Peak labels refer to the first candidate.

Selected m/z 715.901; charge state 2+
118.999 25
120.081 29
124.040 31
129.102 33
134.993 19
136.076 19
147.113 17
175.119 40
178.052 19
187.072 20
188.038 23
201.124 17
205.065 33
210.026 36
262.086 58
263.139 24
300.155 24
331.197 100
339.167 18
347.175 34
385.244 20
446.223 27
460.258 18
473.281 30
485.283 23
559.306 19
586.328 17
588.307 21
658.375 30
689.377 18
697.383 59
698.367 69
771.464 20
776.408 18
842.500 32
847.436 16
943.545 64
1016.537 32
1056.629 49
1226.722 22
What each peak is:
* 331.197 = y3
* 943.545 = y9
* 262.086 = b3
* 1056.629 = y10
* 205.065 = b2
* 129.102 = y1-18
* 842.500 = y8
* 658.375 = y6
* 446.223 = y4
* 1226.722 = y12
* 771.464 = y7
* 385.244 = internal GLLT
* 559.306 = y5
* 147.113 = y1
Rank 1: GM(ox)GLLTAIVIDPSK
Conf.: 99%
Modifications: oxidation on M2
Chemical formula: C63H111N15O20S
Intensity explained: 43%
Backbone bonds with an ion: 11 of 13
Protein: Ornithine aminotransferase (CAR2, P07991)
Organism: Saccharomyces cerevisiae
Observed mass: 1429.787 Da

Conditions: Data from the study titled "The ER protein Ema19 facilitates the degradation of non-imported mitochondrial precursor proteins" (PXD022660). The study covers Chlamydomonas reinhardtii and Saccharomyces cerevisiae. Sample details: material: cell lysate; medium: full medium with 2% glucose; extract: GFP-Trap co-immunoprecipitation, on-bead tryptic digest. The digesting enzyme was trypsin. The data come from Q Exactive HF. Charge deconvolution was applied to those fragments whose charge was readable.